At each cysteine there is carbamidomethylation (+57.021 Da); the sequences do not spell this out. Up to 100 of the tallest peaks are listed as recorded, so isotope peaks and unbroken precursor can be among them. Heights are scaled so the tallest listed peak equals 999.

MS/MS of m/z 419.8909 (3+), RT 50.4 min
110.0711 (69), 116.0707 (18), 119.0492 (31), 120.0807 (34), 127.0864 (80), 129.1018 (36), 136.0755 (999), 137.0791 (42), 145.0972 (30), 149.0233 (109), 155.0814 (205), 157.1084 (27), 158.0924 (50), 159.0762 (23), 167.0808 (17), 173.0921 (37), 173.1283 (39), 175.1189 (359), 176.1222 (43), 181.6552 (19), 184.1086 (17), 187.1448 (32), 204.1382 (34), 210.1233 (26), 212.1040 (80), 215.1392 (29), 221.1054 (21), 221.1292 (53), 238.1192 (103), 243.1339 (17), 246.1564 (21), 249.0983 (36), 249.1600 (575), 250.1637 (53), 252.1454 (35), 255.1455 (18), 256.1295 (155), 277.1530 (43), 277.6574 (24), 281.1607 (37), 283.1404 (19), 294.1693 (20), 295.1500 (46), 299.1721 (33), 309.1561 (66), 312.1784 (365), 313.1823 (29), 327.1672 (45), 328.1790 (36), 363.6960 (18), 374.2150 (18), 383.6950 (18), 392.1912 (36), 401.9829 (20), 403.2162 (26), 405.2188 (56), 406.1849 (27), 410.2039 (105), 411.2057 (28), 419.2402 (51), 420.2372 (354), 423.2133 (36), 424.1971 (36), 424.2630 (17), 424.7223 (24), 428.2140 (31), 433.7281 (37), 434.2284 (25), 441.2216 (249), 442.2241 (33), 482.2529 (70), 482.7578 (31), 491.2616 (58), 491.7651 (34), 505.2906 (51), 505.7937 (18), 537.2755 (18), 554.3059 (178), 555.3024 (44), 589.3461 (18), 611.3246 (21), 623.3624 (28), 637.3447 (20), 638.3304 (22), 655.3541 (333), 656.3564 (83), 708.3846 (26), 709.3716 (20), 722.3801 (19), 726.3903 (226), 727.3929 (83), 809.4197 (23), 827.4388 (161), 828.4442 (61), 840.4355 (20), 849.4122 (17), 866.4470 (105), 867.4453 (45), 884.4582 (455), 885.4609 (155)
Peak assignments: y1 +R at 175.1189, y2 +H at 312.1784, y3 +E at 441.2216, y4 +I at 554.3059, y5 +T at 655.3541, y5²⁺ at 328.1790, y6 +A at 726.3903, y6²⁺ at 363.6960, y7 +T at 827.4388, y8 +G at 884.4582, y9²⁺ +P at 491.2616, b2 +YL at 277.1530, y1-H2O at 157.1084, y1-NH3 at 158.0924, y2-H2O at 294.1693, y2-NH3 at 295.1500, y3-H2O at 423.2133, y3-NH3 at 424.1971, y4-NH3 at 537.2755, y5-H2O at 637.3447, y5-NH3 at 638.3304, y6-H2O at 708.3846, y6-NH3 at 709.3716, y7-H2O at 809.4197, y7-H2O²⁺ at 405.2188, y8-H2O at 866.4470, y8-H2O²⁺ at 433.7281, y9-H2O²⁺ at 482.2529, a2 at 249.1600, int(PG-CO) at 127.0864, int(TA-CO) at 145.0972, int(PG) at 155.0814, int(GT) at 159.0762, int(TA) at 173.0921, int(TI-CO) at 187.1448, int(TI) at 215.1392, int(PGT-H2O) at 238.1192, int(IE) at 243.1339, int(PGT) at 256.1295, int(PGTA) at 327.1672, int(PGTAT) at 428.2140, imm(H) at 110.0711, imm(Y) at 136.0755, imm(Y) iso1 at 137.0791, y1 iso1 at 176.1222, a2 iso1 at 250.1637, y2 iso1 at 313.1823, y8-H2O²⁺ iso1 at 434.2284, y3 iso1 at 442.2241, y9-H2O²⁺ iso1 at 482.7578, y9²⁺ iso1 at 491.7651, y5 iso1 at 656.3564, y6 iso1 at 727.3929, y7 iso1 at 828.4442, y8-H2O iso1 at 867.4453, y8 iso1 at 885.4609
Best candidate: YLPGTATIEHR 99%
Modifications: none
Chemical formula: C56H88N16O17
Mass error: -0.4 ppm
Share of listed intensity explained: 78%
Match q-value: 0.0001
Organism: Mycobacterium tuberculosis
Observed mass: 1256.651 Da

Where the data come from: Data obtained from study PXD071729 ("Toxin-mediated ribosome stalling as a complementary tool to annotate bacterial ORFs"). Organism(s): Mycobacterium tuberculosis H37Rv. Proteolysis was carried out with trypsin. MS/MS acquired on Orbitrap Eclipse.